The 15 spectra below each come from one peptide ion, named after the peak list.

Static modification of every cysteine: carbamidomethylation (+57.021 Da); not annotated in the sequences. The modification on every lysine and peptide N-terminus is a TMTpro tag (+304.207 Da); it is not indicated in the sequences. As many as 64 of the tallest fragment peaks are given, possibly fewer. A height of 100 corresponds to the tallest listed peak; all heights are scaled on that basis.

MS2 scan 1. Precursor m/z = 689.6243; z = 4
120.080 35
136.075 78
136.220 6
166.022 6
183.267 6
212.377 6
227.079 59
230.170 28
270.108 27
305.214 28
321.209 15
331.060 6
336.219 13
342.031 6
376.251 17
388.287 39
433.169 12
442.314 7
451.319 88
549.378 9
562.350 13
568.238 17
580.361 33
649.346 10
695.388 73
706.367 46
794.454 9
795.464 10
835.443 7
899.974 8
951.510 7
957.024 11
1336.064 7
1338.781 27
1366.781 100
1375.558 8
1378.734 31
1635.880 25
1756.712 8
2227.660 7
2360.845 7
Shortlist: {"ADGTGVEKPGDYYVDEK": "90%"}
Explained peaks: 136.075 -> imm(Y), 270.108 -> int(PGD), 305.214 -> whole tag, 376.251 -> b1, 433.169 -> int(PGDY), 451.319 -> y1, 562.350 -> y2-H2O, 580.361 -> y2, 649.346 -> b4, 695.388 -> y3, 706.367 -> b5, 794.454 -> y4, 899.974 -> b12^2, 1338.781 -> a8, 1366.781 -> b8, 1635.880 -> b11

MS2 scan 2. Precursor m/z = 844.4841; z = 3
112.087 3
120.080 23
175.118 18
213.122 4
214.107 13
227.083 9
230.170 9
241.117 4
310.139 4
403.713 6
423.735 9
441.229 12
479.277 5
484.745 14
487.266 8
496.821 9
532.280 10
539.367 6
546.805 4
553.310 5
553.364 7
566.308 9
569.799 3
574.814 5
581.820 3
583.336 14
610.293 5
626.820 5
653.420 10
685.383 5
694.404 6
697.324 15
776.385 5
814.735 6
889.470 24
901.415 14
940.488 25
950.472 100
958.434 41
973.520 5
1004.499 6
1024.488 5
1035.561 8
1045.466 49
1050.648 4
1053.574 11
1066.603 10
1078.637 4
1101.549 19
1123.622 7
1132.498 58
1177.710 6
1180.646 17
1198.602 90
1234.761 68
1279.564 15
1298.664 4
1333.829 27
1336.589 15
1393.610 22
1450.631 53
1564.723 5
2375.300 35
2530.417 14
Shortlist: {"KGPTLEVPPDLTSVQADR": "99%"}
Explained peaks: 112.087 -> imm(R-NH3), 175.118 -> y1, 310.139 -> int(PPD), 496.821 -> b4^2, 553.364 -> b5^2, 776.385 -> y7, 889.470 -> y8, 1004.499 -> y9, 1101.549 -> y10, 1198.602 -> y11, 1234.761 -> b6, 1333.829 -> b7

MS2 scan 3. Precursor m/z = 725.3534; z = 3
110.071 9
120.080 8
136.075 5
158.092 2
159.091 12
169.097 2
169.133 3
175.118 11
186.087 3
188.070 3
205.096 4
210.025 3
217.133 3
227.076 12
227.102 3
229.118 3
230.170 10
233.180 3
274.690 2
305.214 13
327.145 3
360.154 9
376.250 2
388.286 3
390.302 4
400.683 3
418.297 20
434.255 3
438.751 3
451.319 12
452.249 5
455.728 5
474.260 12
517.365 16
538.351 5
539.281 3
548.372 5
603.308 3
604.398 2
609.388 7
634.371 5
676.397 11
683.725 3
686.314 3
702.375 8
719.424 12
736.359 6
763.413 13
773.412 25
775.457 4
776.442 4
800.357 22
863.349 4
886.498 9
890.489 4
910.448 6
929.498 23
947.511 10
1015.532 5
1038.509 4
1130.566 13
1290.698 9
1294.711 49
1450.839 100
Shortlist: {"M(ox)SM(ox)NPFDEIAVEEAVR": "99%"}
Explained peaks: 120.080 -> imm(F), 158.092 -> y1-NH3, 175.118 -> y1, 305.214 -> whole tag, 360.154 -> int(PFD), 452.249 -> b1, 474.260 -> y4, 539.281 -> b2, 603.308 -> y5, 686.314 -> b3, 702.375 -> y6, 736.359 -> y13-NH3^2, 773.412 -> y7, 800.357 -> b4, 886.498 -> y8, 1015.532 -> y9, 1130.566 -> y10

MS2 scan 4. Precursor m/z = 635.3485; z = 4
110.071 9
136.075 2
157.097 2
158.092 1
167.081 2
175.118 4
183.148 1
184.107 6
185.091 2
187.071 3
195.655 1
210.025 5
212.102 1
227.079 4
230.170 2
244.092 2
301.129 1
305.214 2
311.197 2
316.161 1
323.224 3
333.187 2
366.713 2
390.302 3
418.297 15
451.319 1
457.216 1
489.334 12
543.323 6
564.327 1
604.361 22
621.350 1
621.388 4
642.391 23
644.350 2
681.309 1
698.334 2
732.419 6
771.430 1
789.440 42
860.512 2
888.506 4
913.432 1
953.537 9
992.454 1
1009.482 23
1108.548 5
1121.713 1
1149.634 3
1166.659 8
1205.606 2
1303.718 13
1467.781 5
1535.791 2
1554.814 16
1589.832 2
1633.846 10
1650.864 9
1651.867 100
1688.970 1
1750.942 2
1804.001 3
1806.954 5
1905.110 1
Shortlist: {"IADQGVPSYHGRPVDVPIGTR": "99%"}
Explained peaks: 110.071 -> imm(H), 136.075 -> imm(Y), 157.097 -> int(GV), 158.092 -> y1-NH3, 167.081 -> int(PS-H2O), 175.118 -> y1, 185.091 -> int(PS), 187.071 -> int(AD), 244.092 -> int(DQ), 301.129 -> int(YH), 305.214 -> whole tag, 316.161 -> y3-NH3, 333.187 -> y3, 390.302 -> a1, 418.297 -> b1, 489.334 -> b2, 543.323 -> y5, 604.361 -> b3, 642.391 -> y6, 698.334 -> int(PSYHGR), 732.419 -> b4, 771.430 -> b5-H2O, 789.440 -> b5, 860.512 -> a6, 888.506 -> b6, 953.537 -> y9, 1149.634 -> y11-NH3, 1166.659 -> y11, 1303.718 -> y12, 1535.791 -> y14-H2O, 1633.846 -> y15-NH3, 1650.864 -> y15, 1806.954 -> y17

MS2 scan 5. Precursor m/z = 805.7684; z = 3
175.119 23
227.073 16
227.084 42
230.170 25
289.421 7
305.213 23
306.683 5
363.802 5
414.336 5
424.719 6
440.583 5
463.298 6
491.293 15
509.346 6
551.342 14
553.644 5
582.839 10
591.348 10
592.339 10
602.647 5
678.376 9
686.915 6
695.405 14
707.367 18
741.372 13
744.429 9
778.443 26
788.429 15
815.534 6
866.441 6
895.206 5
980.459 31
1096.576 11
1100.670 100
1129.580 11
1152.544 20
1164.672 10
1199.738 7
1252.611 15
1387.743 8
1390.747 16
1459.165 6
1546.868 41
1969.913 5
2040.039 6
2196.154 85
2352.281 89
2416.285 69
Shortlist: {"WTDSADTAVPM(ox)AELKR": "90%"}
Explained peaks: 175.119 -> y1, 305.213 -> whole tag, 463.298 -> a1, 491.293 -> b1, 582.839 -> y7^2, 592.339 -> b2, 707.367 -> b3, 980.459 -> b6, 1100.670 -> y7-CH4SO, 1152.544 -> b8, 1164.672 -> y7, 1199.738 -> y8-CH4SO

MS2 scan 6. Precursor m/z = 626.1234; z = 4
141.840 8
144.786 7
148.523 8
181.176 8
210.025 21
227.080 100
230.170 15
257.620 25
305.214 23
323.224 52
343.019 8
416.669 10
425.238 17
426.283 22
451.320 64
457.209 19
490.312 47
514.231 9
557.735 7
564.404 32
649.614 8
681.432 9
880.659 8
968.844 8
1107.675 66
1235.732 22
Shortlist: {"NKQQQQQTMTLLK": "99%"}
Explained peaks: 305.214 -> whole tag, 426.283 -> b2^2, 451.320 -> y1, 490.312 -> b3^2, 564.404 -> y2, 1107.675 -> b4, 1235.732 -> b5

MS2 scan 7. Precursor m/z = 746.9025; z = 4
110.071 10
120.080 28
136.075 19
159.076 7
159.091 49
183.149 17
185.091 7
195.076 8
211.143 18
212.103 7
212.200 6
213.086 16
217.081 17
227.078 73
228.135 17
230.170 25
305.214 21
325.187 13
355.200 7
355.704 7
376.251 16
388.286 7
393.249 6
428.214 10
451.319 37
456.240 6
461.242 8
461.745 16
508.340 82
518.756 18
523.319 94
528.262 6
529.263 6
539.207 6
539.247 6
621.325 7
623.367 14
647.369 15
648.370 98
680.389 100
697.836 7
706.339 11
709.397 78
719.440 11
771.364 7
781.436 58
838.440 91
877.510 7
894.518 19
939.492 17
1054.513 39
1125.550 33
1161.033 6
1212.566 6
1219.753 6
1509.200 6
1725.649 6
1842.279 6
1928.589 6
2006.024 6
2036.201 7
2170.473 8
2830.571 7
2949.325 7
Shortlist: {"AFWETDASQAEINPLILTGDGK": "99%"}
Explained peaks: 120.080 -> imm(F), 159.076 -> int(AS), 159.091 -> imm(W), 183.149 -> int(PL-CO), 211.143 -> int(PL), 212.103 -> int(NP), 217.081 -> int(TD), 228.135 -> int(IN), 305.214 -> whole tag, 325.187 -> int(INP), 376.251 -> b1, 428.214 -> int(AEIN), 451.319 -> y1, 508.340 -> y2, 523.319 -> b2, 623.367 -> y3, 680.389 -> y4, 709.397 -> b3, 781.436 -> y5, 838.440 -> b4, 894.518 -> y6, 939.492 -> b5, 1054.513 -> b6, 1125.550 -> b7

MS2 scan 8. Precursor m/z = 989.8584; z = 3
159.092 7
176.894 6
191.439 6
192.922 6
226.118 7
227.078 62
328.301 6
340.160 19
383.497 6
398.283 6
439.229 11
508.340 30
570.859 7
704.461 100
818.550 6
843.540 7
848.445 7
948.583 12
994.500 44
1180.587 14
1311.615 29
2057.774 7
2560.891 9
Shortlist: {"LEGSSSEWMPQNVGNVMIPVGK": "90%"}
Explained peaks: 159.092 -> imm(W), 226.118 -> int(PQ), 340.160 -> int(PQN), 439.229 -> int(PQNV), 508.340 -> y2, 704.461 -> y4, 948.583 -> y6, 994.500 -> b7, 1180.587 -> b8, 1311.615 -> b9

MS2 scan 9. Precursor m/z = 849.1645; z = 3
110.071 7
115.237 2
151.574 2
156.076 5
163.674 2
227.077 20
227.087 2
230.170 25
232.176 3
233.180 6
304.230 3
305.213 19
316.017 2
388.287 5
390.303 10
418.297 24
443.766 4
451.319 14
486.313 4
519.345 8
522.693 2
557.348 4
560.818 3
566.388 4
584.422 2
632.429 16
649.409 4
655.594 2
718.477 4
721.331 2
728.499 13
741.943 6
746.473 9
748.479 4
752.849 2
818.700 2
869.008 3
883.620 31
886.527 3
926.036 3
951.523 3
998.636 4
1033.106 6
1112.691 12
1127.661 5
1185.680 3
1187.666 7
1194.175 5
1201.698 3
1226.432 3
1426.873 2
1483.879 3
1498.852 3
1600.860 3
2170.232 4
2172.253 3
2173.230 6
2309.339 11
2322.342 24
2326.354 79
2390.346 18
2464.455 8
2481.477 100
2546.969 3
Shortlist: {"ITLNM(ox)GLGEAINDKK": "99%"}
Explained peaks: 305.213 -> whole tag, 390.303 -> a1, 418.297 -> b1, 451.319 -> y1, 519.345 -> b2, 632.429 -> b3, 718.477 -> a4, 741.943 -> y8^2, 746.473 -> b4, 883.620 -> y2, 886.527 -> b6-CH4SO, 1112.691 -> y4, 1185.680 -> b9-CH4SO

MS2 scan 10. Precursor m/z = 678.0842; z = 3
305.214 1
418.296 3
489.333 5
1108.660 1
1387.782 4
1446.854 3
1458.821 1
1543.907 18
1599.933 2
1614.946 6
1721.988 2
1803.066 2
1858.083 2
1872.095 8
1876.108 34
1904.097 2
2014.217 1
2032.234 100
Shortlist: {"LAPPQISAETLRK": "90%"}
Explained peaks: 305.214 -> whole tag, 418.296 -> b1, 489.333 -> b2, 1108.660 -> y7, 1446.854 -> y10, 1543.907 -> y11, 1614.946 -> y12, 2032.234 -> prec

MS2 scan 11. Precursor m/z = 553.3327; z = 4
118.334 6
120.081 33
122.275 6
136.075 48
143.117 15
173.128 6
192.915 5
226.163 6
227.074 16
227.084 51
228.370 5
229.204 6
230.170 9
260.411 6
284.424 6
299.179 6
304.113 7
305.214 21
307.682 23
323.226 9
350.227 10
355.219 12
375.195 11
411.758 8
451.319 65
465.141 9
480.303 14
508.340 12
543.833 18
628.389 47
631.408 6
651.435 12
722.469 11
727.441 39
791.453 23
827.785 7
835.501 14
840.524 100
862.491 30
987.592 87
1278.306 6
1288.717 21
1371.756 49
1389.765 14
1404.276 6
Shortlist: {"AHTLLFVSDTVAVTK": "99%"}
Explained peaks: 120.081 -> imm(F), 226.163 -> y1^2, 304.113 -> int(SDT), 305.214 -> whole tag, 307.682 -> b3^2, 355.219 -> b4-H2O^2, 411.758 -> b5-H2O^2, 451.319 -> y1, 543.833 -> b7^2, 651.435 -> y3, 722.469 -> y4, 727.441 -> b4, 840.524 -> b5, 987.592 -> b6, 1288.717 -> b9, 1371.756 -> b10-H2O, 1389.765 -> b10

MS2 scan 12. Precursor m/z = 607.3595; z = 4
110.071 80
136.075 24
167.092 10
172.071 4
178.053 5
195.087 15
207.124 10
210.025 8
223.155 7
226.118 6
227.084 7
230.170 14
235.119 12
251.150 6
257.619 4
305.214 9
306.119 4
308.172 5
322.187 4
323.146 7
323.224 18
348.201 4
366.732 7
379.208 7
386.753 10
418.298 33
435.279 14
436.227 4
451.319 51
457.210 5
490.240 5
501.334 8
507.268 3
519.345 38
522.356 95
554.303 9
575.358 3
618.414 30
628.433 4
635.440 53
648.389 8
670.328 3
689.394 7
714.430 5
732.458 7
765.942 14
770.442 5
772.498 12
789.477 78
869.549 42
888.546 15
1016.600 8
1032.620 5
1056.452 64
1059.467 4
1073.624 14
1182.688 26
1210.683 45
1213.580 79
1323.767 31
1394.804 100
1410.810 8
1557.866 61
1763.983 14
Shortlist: {"LTVNGVQGHIAYPHLAK": "99%"}
Explained peaks: 110.071 -> imm(H), 136.075 -> imm(Y), 167.092 -> int(GH-CO), 172.071 -> int(NG), 195.087 -> int(GH), 207.124 -> int(PH-CO), 223.155 -> int(HI-CO), 235.119 -> int(PH), 251.150 -> int(HI), 305.214 -> whole tag, 308.172 -> int(GHI), 322.187 -> int(HIA), 323.146 -> int(QGH), 348.201 -> int(PHL), 379.208 -> int(GHIA), 386.753 -> y4^2, 418.298 -> b1, 435.279 -> y5^2, 436.227 -> int(QGHI), 451.319 -> y1, 501.334 -> b2-H2O, 519.345 -> b2, 522.356 -> y2, 618.414 -> b3, 635.440 -> y3, 689.394 -> b11-NH3^2, 732.458 -> b4, 772.498 -> y4, 789.477 -> b5, 869.549 -> y5, 888.546 -> b6, 1016.600 -> b7, 1032.620 -> y6, 1073.624 -> b8, 1182.688 -> a9, 1210.683 -> b9, 1323.767 -> b10, 1394.804 -> b11, 1410.810 -> y10, 1557.866 -> b12

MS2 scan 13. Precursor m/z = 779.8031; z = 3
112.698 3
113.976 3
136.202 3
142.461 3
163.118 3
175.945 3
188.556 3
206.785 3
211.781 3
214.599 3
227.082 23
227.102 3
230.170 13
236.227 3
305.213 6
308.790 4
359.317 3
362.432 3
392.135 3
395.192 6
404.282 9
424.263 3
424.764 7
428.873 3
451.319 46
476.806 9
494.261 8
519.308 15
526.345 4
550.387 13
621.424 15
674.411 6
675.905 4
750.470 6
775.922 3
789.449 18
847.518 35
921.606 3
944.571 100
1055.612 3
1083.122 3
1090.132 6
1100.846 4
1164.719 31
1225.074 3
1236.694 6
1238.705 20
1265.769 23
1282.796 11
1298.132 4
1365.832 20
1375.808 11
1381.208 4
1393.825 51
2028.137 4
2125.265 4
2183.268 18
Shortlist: {"VDKVNTQPPEAVK": "99%"}
Explained peaks: 227.102 -> int(PE), 305.213 -> whole tag, 395.192 -> int(PPEA), 404.282 -> b1, 424.263 -> y5^2, 451.319 -> y1, 494.261 -> int(PPEAV), 519.308 -> b2, 550.387 -> y2, 621.424 -> y3, 750.470 -> y4, 847.518 -> y5, 944.571 -> y6, 1055.612 -> y7-NH3, 1164.719 -> b5, 1265.769 -> b6, 1365.832 -> a7, 1375.808 -> b7-H2O, 1393.825 -> b7

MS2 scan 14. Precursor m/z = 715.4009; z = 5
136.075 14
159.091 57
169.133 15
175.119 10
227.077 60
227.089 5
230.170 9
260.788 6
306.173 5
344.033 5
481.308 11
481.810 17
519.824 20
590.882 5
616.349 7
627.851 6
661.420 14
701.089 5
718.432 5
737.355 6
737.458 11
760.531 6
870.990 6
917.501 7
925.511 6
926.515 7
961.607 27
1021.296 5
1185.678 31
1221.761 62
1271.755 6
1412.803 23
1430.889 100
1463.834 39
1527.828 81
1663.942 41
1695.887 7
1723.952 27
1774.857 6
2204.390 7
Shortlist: {"SVKDM(ox)INDPVWNNDVFLPTVGKR": "90%"}
Explained peaks: 159.091 -> imm(W), 175.119 -> y1, 481.308 -> y6^2, 519.824 -> b4^2, 718.432 -> y10^2, 925.511 -> y13^2, 961.607 -> y6, 1185.678 -> b5, 1221.761 -> y8, 1412.803 -> b7, 1463.834 -> b8-CH4SO, 1527.828 -> b8, 1663.942 -> y12, 1723.952 -> b10

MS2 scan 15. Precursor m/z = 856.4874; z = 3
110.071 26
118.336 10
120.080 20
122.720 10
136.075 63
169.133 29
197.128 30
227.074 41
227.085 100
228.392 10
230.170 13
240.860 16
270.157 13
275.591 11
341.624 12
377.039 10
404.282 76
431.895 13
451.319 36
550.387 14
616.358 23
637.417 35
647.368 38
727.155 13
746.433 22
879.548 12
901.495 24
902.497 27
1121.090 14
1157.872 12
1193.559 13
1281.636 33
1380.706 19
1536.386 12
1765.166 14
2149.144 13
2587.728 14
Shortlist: {"VPDIGDYTDVPVIEISVK": "90%"}
Explained peaks: 136.075 -> imm(Y), 404.282 -> b1, 451.319 -> y1, 550.387 -> y2, 616.358 -> b3, 637.417 -> y3, 879.548 -> y5, 901.495 -> b6, 902.497 -> b6 iso1

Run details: The proteins had been digested by trypsin. The data come from Orbitrap Exploris 480. Where isotope peaks gave a fragment's charge, it was converted to its singly charged m/z.